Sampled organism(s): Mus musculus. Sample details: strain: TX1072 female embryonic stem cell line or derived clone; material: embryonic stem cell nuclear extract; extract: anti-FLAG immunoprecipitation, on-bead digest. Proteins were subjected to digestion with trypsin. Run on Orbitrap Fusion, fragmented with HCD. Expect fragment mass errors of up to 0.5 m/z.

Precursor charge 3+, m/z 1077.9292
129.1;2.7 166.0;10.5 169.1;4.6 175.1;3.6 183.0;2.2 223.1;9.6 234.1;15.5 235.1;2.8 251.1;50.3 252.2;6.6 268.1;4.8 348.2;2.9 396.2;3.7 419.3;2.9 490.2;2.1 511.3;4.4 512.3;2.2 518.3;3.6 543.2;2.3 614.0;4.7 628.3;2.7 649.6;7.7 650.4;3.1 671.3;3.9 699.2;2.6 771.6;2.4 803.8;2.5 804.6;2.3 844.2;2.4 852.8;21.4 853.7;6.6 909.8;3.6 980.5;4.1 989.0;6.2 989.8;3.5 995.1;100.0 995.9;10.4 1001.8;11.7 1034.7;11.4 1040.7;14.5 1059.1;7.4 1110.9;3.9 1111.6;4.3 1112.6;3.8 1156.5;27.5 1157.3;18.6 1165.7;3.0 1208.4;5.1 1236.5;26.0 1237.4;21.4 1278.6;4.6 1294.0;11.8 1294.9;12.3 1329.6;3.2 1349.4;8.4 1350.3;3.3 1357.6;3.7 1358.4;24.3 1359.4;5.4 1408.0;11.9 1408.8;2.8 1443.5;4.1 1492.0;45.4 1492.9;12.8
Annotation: y(1) +R 175.1 | y(10)++ 614.0 | y(15)++ 852.8 | y(18)++ +GQL 1001.8 | y(21)++ +PVL 1156.5 | y(23)++ +GC 1236.5 | y(24)++ +D 1294.0 | y(29)+++ 1040.7 | b(2) +LH 251.1 | b(3) +P 348.2 | b(4) +A 419.3 | b(5) +V 518.3 | y(9)-H2O 1111.6 | b(2)-NH3 234.1 | b(6)-H2O 628.3 | a(2) 223.1
What it could be:
* LHPAVQDGCPVLGQLPPLVAPSLLEQEVRR (prob. 99%)
Mods: none; Chemical formula: C144H239N41O41S; Calculated mass: 3230.7598 Da; Mass error: +1.9 ppm; Bonds covered: 12 of 29; Protein match: MISP family member 3 (Misp3, A0A087WQ89)